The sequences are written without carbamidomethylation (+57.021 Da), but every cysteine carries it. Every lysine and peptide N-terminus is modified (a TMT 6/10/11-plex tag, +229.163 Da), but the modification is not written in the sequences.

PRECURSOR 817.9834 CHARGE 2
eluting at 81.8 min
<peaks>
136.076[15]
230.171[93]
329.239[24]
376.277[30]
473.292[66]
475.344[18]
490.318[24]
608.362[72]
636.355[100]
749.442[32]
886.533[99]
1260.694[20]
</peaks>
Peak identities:
- Imm-Y, 136.076
- cleaved tag, 230.171
- b1, 329.239
- y1, 376.277
- b3, 473.292
- y2, 490.318
- a4, 608.362
- b4, 636.355
- b5, 749.442
- y5, 886.533
Possible identities:
* VSGYIPWINK, probability 99%
Theoretical neutral mass: 1633.9598 Da; Matched intensity: 94%; Backbone bonds with an ion: 6 of 9; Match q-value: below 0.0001; Organism: Danio rerio

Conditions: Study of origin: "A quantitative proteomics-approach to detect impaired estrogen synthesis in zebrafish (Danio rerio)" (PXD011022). Taxonomy: Danio rerio. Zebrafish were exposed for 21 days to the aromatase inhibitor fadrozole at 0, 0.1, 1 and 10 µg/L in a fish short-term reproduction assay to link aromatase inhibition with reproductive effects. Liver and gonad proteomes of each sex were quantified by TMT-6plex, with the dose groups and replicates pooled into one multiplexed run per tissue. The peptides come from proteins digested with trypsin. The instrument was Q Exactive.